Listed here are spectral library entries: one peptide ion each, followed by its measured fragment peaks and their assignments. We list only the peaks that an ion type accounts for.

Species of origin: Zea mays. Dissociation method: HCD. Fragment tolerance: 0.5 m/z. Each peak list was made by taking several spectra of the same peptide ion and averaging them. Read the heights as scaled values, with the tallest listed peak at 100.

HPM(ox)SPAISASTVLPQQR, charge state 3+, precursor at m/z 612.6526
BEGIN PEAKS
977.6 = 8 b10-H2O
928.6 = 16 y8
908.5 = 13 b9
841.6 = 15 y7
837.4 = 13 b8
751.4 = 8 b7 13C
750.5 = 28 b7
741.5 = 13 y6 13C
740.5 = 49 y6
642.5 = 12 y5 13C
641.5 = 62 y5
637.3 = 36 b6
619.3 = 12 b6-H2O
566.4 = 8 b5
529.3 = 18 y4 13C
528.4 = 100 y4
445.8 = 27 b9-H2O^2
431.4 = 10 y3
419.2 = 11 b8^2
410.3 = 26 b8-H2O^2
364.3 = 8 b3-H2O
264.8 = 13 y4^2
235.2 = 11 b2
175.1 = 18 y1
END PEAKS
Probability correct: 99%

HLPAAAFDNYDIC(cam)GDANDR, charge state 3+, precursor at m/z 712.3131
BEGIN PEAKS
1216.6 = 20 b11 13C
1215.6 = 26 b11
1198.6 = 13 y10
1036.5 = 27 y9 13C
1035.5 = 39 y9
938.6 = 16 b9 13C
937.5 = 24 b9
921.5 = 20 y8 13C
920.5 = 33 y8
808.4 = 39 y7 13C
807.4 = 100 y7
790.4 = 10 y7-NH3
708.5 = 18 b7
648.4 = 25 y6 13C
647.4 = 64 y6
561.4 = 39 b6
533.3 = 6 a6
475.3 = 45 y4
419.2 = 9 b4
405.2 = 4 y3 13C
404.3 = 19 y3
387.2 = 7 y3-NH3
251.2 = 37 b2
END PEAKS
Probability correct: 99%